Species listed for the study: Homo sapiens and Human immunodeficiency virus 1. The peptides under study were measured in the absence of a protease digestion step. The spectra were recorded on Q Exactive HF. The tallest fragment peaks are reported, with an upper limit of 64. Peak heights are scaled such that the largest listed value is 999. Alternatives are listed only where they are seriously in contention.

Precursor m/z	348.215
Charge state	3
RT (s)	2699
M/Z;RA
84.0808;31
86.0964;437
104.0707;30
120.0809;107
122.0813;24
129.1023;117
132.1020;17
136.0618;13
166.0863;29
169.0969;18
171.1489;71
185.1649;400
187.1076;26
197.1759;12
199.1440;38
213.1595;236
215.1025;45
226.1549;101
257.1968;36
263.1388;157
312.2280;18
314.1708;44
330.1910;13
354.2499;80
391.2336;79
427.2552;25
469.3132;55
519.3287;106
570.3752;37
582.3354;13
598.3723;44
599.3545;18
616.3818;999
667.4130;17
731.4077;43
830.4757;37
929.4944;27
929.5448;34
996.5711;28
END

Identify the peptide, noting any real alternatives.
LVVDPKKPF
Probability correct: 0.99
Other contenders: none close

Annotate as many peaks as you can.
immonium K-NH3 at 84.0808 | immonium L/I at 86.0964 | immonium F at 120.0809 | y1+ at 166.0863 | internal VV-CO at 171.1489 | a2+ at 185.1649 | internal VD-CO at 187.1076 | internal VV at 199.1440 | b2+ at 213.1595 | internal VD at 215.1025 | internal PK at 226.1549 | internal KK at 257.1968 | y2+ at 263.1388 | b3+ at 312.2280 | internal VVD at 314.1708 | internal PKK at 354.2499 | y3+ at 391.2336 | b4+ at 427.2552 | y4+ at 519.3287 | y5-NH3+ at 599.3545 | y5+ at 616.3818 | y6+ at 731.4077 | y7+ at 830.4757 | y8+ at 929.5448